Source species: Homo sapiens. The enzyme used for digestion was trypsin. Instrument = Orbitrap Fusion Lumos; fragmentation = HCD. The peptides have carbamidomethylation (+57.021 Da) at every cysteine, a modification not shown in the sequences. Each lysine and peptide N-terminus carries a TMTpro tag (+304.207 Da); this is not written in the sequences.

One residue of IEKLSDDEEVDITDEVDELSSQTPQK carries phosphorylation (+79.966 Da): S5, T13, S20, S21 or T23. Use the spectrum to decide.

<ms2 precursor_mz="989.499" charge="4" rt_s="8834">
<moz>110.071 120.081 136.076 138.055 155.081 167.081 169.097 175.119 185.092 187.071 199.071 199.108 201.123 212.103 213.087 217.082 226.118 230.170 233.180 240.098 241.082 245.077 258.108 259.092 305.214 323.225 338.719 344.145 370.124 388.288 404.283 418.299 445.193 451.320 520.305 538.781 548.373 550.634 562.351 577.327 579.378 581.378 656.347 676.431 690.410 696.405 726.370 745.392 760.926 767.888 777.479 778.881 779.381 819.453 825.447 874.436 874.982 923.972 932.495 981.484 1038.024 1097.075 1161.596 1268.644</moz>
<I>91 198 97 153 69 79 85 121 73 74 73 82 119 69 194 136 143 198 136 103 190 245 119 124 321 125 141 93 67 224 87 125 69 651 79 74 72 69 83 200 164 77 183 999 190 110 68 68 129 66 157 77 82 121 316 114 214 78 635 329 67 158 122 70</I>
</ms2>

S5, not T13, is consistent with b(9) 2+ at 874.436, b(10) 2+ at 923.972 and b(11) 2+ at 981.484. Modification at S5 explains b(9) 2+ at 874.436, b(10) 2+ at 923.972 and b(11) 2+ at 981.484; modification at S20 does not. S5, not S21, is consistent with b(9) 2+ at 874.436, b(10) 2+ at 923.972 and b(11) 2+ at 981.484. S5 bears the modification, and the peptide is IEKLS[Phospho]DDEEVDITDEVDELSSQTPQK.

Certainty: 99%
Ions assigned: y(1) = 451.320 | y(2) = 579.378 | y(3) = 676.431 | y(3) 2+ = 338.719 | y(4) = 777.479 | b(1) = 418.299 | b(7) 2+ = 745.392 | b(9) 2+ = 874.436 | b(10) 2+ = 923.972 | b(11) 2+ = 981.484 | b(12) 2+ = 1038.024 | y(2)-NH3 = 562.351 | b(5)-H3PO4 2+ = 581.378 | b(7)-H3PO4 2+ = 696.405 | b(8)-H3PO4 2+ = 760.926 | b(9)-H3PO4 2+ = 825.447 | b(10)-H3PO4 2+ = 874.982 | b(11)-H3PO4 2+ = 932.495 | b(14)-H3PO4 2+ = 1097.075 | b(15)-H3PO4 2+ = 1161.596 | b(17)-H3PO4 2+ = 1268.644 | internal TD-H2O = 199.071 | internal TP = 199.108 | internal LS = 201.123 | internal TD = 217.082 | internal PQ = 226.118 | internal EE-H2O = 241.082 | internal DE = 245.077 | internal EE = 259.092 | internal EVD = 344.145 | internal DITD = 445.193 | tag ion = 305.214